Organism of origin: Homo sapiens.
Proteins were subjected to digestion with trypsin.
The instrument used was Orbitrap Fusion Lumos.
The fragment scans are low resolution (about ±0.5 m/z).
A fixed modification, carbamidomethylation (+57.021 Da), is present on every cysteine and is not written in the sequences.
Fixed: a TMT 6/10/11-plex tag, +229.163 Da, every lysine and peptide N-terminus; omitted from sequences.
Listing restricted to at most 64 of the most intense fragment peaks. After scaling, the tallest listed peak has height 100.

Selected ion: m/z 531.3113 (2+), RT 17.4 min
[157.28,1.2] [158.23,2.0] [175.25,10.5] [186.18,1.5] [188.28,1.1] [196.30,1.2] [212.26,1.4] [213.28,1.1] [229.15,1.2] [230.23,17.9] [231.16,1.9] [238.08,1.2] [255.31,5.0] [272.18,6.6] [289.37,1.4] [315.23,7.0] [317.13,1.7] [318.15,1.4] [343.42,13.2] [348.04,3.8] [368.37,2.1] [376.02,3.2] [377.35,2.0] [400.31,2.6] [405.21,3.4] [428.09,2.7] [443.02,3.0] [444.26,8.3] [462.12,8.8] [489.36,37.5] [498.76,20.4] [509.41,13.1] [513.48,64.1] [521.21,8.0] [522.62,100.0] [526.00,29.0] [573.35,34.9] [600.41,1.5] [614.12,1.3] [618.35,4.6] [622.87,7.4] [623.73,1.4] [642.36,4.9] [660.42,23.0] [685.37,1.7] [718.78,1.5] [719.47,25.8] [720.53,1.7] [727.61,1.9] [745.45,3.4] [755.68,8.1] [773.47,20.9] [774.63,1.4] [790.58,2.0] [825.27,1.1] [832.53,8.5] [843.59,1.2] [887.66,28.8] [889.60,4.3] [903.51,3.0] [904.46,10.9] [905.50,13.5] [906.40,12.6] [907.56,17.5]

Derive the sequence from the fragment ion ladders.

Neutral precursor mass: 1060.608 Da, from m/z 531.3113 at charge 2+.

The y series goes from the C-terminus, and its starting value is water plus a proton (19.018):
y1 175.25: +156.23 = R
y(n) 489.36: +314.11 = a gap (could be Q + W, in either order)
y(n) 618.35: +128.99 = E
y(n) 719.47: +101.12 = T
What is left from the last y ion to MH+: 342.15 = L/I with the terminal +229.16

b series, N-terminal residue first, counted from a proton (1.007):
b1 343.42: +342.41 = L/I with the terminal +229.16
b2 444.26: +100.84 = T
b3 573.35: +129.09 = E
b4 660.42: +87.07 = S
b5 773.47: +113.05 = L/I
b6 887.66: +114.19 = N
(MH+ - H2O) less the final b ion: 155.94 = R

Calculated mass 1060.608 Da; matched peptide LTESINR. Note that the steps do not separate L from I.

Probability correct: 0.99
Fragment assignments:
175.25 y1+
489.36 y4+
618.35 y5+
719.47 y6+
343.42 b1+
444.26 b2+
573.35 b3+
660.42 b4+
773.47 b5+
887.66 b6+
272.18 y2-NH3+
642.36 b4-H2O+
755.68 b5-H2O+
315.23 a1+
745.45 a5+
522.62 precursor-H2O++
720.53 y6+ isotope
774.63 b5+ isotope